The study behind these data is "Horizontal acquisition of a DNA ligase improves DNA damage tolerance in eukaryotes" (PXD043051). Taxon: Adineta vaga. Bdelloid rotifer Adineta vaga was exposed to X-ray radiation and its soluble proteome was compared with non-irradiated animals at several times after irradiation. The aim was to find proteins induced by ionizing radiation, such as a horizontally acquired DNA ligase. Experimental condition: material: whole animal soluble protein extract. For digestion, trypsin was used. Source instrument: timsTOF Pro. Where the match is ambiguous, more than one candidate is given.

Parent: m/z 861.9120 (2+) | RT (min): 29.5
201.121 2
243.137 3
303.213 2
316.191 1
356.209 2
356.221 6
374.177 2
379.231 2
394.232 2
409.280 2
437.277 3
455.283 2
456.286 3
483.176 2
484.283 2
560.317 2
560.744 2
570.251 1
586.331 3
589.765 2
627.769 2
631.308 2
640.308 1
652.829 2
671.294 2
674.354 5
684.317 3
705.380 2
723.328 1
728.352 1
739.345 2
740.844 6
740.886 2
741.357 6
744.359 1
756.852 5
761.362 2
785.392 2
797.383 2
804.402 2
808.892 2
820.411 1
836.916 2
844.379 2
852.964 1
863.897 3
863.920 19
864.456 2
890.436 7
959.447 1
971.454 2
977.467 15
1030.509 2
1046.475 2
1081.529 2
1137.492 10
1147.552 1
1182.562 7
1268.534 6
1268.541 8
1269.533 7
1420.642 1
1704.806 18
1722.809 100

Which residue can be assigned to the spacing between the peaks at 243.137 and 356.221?
Difference 113.084, in line with leucine or isoleucine (L/I) (residue mass 113.084).

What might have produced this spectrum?
ELLVMC(cam)SSENEQKR (confidence 99%)

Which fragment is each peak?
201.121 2 none
243.137 3 b2
303.213 2 y2
316.191 1 none
356.209 2 none
356.221 6 b3
374.177 2 none
379.231 2 none
394.232 2 none
409.280 2 none
437.277 3 b4-H2O
455.283 2 b4
456.286 3 none
483.176 2 none
484.283 2 none
560.317 2 y4
560.744 2 y9-NH3 2+
570.251 1 none
586.331 3 b5
589.765 2 none
627.769 2 none
631.308 2 none
640.308 1 none
652.829 2 none
671.294 2 none
674.354 5 y5
684.317 3 y11 2+
705.380 2 none
723.328 1 none
728.352 1 b6-H2O
739.345 2 none
740.844 6 y12 2+
740.886 2 none
741.357 6 none
744.359 1 none
756.852 5 none
761.362 2 none
785.392 2 y6-H2O
797.383 2 y13 2+
804.402 2 none
808.892 2 none
820.411 1 none
836.916 2 none
844.379 2 none
852.964 1 none
863.897 3 none
863.920 19 none
864.456 2 none
890.436 7 y7
959.447 1 y8-H2O
971.454 2 none
977.467 15 y8
1030.509 2 none
1046.475 2 none
1081.529 2 none
1137.492 10 y9
1147.552 1 none
1182.562 7 none
1268.534 6 y10
1268.541 8 none
1269.533 7 y10 iso1
1420.642 1 none
1704.806 18 none
1722.809 100 precursor

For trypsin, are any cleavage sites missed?
Uncut after K13; total 1.